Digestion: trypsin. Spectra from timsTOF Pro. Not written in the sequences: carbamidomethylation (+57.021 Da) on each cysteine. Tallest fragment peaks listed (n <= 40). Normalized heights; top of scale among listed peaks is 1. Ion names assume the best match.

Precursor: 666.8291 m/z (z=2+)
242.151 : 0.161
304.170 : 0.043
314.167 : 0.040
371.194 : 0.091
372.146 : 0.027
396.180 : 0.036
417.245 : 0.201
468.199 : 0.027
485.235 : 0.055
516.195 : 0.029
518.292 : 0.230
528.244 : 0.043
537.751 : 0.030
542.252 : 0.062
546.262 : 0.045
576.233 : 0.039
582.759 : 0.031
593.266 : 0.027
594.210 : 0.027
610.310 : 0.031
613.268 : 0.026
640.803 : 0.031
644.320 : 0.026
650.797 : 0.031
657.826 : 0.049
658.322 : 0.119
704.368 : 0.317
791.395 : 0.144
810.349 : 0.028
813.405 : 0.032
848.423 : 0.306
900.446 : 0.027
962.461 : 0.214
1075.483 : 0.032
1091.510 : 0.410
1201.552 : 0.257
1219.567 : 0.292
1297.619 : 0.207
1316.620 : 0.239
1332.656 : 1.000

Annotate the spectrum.
| m/z | ion |
|---|---|
| 417.245 | y3 +IER |
| 518.292 | y4 +T |
| 704.368 | y5 +W |
| 791.395 | y6 +S |
| 848.423 | y7 +G |
| 962.461 | y8 +N |
| 1091.510 | y9 +E |
| 546.262 | y9²⁺ |
| 1219.567 | y10 +Q |
| 242.151 | b2 +LQ |
| 371.194 | b3 +E |
| 485.235 | b4 +N |
| 542.252 | b5 +G |
| 537.751 | y9-NH3²⁺ |
| 1201.552 | y10-H2O |
| 657.826 | p-H2O²⁺ |
| 658.322 | p-NH3²⁺ |
| 1332.656 | p |

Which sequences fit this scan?
LQENGSWTIER
Assignment confidence: very strong